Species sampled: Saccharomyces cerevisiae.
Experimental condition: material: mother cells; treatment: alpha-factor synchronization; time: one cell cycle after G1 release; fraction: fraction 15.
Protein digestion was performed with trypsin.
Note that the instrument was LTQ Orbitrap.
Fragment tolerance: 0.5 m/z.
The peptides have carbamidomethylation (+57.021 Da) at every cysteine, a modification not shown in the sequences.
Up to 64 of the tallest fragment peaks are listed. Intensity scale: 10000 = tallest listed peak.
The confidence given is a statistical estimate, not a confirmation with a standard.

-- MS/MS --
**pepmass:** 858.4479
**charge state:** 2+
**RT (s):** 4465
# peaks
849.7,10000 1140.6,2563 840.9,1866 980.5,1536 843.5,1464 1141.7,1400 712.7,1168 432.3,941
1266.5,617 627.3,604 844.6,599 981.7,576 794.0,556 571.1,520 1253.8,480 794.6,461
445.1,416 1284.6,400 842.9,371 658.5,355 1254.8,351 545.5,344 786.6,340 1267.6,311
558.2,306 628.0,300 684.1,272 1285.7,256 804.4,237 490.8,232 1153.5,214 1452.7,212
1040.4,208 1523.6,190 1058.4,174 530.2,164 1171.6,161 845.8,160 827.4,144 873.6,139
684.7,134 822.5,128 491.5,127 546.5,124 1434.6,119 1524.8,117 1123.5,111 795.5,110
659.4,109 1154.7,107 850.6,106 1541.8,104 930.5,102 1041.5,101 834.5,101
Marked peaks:
432.3 → y(4)
490.8 → y(9)++
545.5 → y(5)
546.5 → y(5) isotope
558.2 → b(5)-H2O
571.1 → y(10)++
627.3 → y(11)++
658.5 → y(6)
659.4 → y(6) isotope
684.1 → y(12)++
712.7 → y(13)++
786.6 → y(7)
794.0 → y(14)++
843.5 → y(8)
844.6 → y(8) isotope
849.7 → p-H2O++
930.5 → b(8)
980.5 → y(9)
981.7 → y(9) isotope
1040.4 → b(9)-H2O
1140.6 → y(10)
1141.7 → y(10) isotope
1153.5 → b(10)-H2O
1171.6 → b(10)
1253.8 → y(11)
1254.8 → y(11) isotope
1284.6 → b(11)
1285.7 → b(11) isotope
1452.7 → b(13)-H2O
Shortlist:
1. EYGLICHGQLISVAR, 0.99
Elemental formula: C75H122N22O22S; Calculated mass: 1714.8825 Da; Mass error: -0.7 ppm; Explained intensity: 79%; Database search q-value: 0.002; Organism: Saccharomyces cerevisiae; Order taken from the database: S12-R15